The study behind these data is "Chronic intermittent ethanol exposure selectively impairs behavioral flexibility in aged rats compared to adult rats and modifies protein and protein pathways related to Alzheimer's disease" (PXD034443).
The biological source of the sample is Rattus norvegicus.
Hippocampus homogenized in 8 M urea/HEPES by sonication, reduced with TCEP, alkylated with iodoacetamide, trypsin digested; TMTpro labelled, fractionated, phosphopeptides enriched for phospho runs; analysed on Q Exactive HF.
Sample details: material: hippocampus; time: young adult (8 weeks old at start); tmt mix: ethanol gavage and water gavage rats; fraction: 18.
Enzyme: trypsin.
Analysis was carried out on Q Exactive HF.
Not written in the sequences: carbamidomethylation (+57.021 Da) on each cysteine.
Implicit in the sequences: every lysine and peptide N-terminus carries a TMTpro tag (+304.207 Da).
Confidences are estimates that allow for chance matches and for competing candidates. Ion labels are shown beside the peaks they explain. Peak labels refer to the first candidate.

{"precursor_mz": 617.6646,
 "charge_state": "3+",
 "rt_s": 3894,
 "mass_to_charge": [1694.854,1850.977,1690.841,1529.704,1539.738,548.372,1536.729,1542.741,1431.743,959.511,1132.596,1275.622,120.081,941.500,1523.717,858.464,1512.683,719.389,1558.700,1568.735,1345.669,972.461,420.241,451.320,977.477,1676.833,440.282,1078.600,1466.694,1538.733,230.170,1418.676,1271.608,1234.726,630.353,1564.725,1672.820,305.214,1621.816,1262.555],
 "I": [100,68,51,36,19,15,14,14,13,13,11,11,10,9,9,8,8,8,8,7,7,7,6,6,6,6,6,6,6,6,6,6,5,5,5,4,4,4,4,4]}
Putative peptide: not identified
Observed mass: 1849.972 Da